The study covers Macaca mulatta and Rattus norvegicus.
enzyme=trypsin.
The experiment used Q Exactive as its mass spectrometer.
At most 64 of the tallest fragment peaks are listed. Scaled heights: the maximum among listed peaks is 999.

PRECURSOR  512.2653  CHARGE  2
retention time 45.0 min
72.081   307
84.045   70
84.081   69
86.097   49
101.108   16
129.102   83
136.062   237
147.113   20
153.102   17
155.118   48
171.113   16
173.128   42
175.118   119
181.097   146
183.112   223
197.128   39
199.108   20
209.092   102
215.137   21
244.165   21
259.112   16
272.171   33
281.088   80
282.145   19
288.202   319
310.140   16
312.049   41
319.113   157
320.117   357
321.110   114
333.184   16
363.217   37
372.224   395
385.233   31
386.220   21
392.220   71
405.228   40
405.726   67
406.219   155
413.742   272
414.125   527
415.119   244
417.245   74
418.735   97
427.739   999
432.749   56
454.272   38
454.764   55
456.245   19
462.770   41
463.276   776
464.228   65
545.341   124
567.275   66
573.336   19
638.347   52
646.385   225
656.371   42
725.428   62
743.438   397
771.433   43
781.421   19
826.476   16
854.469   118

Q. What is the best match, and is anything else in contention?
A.
#1 VT[Phospho]PTKELR	very strong

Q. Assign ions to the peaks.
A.
72.081,V immonium
84.045,E-18 immonium
84.081,K-17 immonium
86.097,L/I immonium
101.108,K immonium
171.113,int(PT-28)
175.118,y(1)
181.097,int(PT-18)
183.112,b(2)-98
199.108,int(PT)
281.088,b(2)
288.202,y(2)
363.217,y(6)-18^2
372.224,y(6)^2
413.742,y(7)-98^2
417.245,y(3)
456.245,int(PTKE)
463.276,precursor-98^2
545.341,y(4)
638.347,b(6)-98
646.385,y(5)
725.428,y(6)-18
743.438,y(6)
826.476,y(7)-98